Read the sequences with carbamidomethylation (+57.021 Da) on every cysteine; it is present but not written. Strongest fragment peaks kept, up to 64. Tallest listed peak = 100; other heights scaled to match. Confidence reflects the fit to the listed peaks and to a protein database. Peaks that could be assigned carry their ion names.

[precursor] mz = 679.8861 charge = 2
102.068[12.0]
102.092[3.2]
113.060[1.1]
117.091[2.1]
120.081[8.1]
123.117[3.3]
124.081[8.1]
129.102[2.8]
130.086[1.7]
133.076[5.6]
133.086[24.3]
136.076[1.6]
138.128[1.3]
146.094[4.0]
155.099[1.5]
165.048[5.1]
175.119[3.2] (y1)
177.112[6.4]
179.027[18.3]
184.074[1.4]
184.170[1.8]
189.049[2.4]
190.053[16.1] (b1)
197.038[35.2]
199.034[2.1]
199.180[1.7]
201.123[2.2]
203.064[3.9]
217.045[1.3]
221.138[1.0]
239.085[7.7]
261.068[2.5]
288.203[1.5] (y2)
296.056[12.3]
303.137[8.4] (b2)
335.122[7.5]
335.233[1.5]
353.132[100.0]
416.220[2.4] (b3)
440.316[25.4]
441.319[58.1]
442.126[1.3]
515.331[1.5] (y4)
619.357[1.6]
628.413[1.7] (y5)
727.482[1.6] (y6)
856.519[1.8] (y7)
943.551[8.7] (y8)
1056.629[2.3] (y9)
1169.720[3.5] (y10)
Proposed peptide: (ac)-M(ox)LLSEVLQVLR
How sure: 90%
Mods: acetylation on the N-terminus and oxidation on M1
Molecular formula: C60H107N15O18S
Calculated monoisotopic mass: 1357.7639 Da
Cleavages seen: 9 of 10
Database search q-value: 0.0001
Protein's organism: Danio rerio

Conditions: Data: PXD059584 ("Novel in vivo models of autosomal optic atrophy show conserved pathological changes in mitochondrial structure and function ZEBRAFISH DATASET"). Sample from Danio rerio. Conditions of this sample: material: larval heads. The sample was digested using trypsin. Instrument used: Q Exactive. Fragments with a clear isotope pattern were recalculated as singly charged ions.